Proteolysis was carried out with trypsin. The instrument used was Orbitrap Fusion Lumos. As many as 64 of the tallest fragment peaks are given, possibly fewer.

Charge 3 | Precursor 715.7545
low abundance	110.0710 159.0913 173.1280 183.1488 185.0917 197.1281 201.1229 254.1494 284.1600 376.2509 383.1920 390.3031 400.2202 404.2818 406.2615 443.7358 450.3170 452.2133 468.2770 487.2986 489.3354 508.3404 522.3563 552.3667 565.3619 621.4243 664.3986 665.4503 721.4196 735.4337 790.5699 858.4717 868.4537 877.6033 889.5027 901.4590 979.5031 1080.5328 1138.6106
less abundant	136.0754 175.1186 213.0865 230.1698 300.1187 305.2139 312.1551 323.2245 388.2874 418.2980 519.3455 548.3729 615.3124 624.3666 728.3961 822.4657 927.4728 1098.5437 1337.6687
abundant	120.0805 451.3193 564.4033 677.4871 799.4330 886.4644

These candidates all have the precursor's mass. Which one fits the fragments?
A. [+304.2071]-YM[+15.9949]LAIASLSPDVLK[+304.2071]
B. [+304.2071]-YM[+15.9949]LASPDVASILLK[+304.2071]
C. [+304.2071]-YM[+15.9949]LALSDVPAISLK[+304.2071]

Option B: [+304.2071]-YM[+15.9949]LASPDVASILLK[+304.2071]. Matched b and y ions stand at 6 for A, 11 for B and 6 for C.

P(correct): 99%
Identified fragments:
136.0754  Imm-Y
173.1280  int. SI-CO
185.0917  int. SP
201.1229  int. SI
213.0865  int. PD
300.1187  int. SPD
305.2139  tag ion
312.1551  int. PDV
383.1920  int. PDVA
451.3193  y1
468.2770  b1
564.4033  y2
615.3124  b2
664.3986  b3-CH4SO
677.4871  y3
728.3961  b3
735.4337  b4-CH4SO
790.5699  y4
799.4330  b4
822.4657  b5-CH4SO
858.4717  a5
868.4537  b5-H2O
877.6033  y5
886.4644  b5
1080.5328  b7-H2O
1098.5437  b7
1337.6687  b10-H2O